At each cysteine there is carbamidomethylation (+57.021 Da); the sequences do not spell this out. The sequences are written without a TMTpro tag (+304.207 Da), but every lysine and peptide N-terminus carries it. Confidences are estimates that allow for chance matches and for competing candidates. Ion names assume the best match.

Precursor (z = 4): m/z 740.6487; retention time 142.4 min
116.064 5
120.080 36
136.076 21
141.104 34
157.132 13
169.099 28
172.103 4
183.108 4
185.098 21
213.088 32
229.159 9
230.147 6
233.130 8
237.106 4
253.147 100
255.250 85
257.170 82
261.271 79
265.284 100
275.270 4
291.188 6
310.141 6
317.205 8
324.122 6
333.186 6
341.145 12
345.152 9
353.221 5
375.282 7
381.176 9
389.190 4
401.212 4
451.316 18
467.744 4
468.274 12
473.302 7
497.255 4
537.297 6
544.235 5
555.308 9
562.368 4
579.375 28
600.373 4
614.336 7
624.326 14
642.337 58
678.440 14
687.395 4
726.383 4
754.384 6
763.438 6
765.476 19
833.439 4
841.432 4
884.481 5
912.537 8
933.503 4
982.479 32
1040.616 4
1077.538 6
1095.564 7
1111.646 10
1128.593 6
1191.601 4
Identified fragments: 451.316: y1, 579.375: y2, 678.440: y3, 765.476: y4, 912.537: y5, 1040.616: y6, 1111.646: y7, 884.481: y13²⁺, 468.274: b1, 555.308: b2, 642.337: b3, 982.479: b6, 1095.564: b7, 537.297: b2-H2O, 624.326: b3-H2O, 1077.538: b7-H2O, 614.336: a3, 310.141: int. PDP, 341.145: int. PQD, 381.176: int. PDPA, 120.080: imm F, 136.076: imm Y
Possible sequences:
- YSSPQDLPYPDPAIAQFSVQK | 0.99
PTMs: only the fixed ones
Chemical formula: C124[13C]14H209N27[15N]4O40
Theoretical neutral mass: 2958.5624 Da
Explained intensity: 32%
Bonds covered: 13 of 20
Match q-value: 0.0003
Measured neutral mass: 2958.566 Da

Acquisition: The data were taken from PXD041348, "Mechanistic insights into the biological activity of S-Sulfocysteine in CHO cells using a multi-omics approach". Source species: Cricetulus griseus. Recorded for this sample: run type: fraction series; strain: CHO-K1 GS; material: cells; extract: tryptic peptides, high pH reversed-phase fraction; fraction: fraction 3. Peptides were generated by digestion with trypsin. Instrument used: timsTOF Pro.